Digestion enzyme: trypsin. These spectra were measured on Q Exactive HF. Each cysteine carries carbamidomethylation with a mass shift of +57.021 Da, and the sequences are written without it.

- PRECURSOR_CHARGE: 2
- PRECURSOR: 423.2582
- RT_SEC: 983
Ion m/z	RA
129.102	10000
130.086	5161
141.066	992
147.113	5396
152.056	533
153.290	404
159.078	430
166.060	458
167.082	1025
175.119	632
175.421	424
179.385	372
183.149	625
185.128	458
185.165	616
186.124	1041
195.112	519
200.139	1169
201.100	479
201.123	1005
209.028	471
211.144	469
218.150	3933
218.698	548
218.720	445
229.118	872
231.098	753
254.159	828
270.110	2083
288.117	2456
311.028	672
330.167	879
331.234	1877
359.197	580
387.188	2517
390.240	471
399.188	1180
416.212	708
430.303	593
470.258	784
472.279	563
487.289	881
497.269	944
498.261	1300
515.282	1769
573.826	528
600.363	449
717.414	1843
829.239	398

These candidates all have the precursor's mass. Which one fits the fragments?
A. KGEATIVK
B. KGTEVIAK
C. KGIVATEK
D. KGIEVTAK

Candidate B: KGTEVIAK. Counting the matched b and y ions gives 3 for A, 8 for B, 3 for C and 4 for D.

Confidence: 99%
Assignments: 129.102 y1-18 | 147.113 y1 | 130.086 y1-17 | 218.150 y2 | 387.188 int GTEV | 288.117 int GTE | 270.110 int GTE-18 | 331.234 y3 | 717.414 y7 | 515.282 b5 | 498.261 b5-17 | 399.188 b4-17 | 200.139 y2-18 | 186.124 b2 | 201.123 y2-17 | 141.066 int GT-18 | 497.269 b5-18 | 487.289 a5 | 330.167 int TEV | 229.118 int EV | 231.098 int TE | 416.212 b4 | 430.303 y4 | 185.128 int IA | 159.078 int GT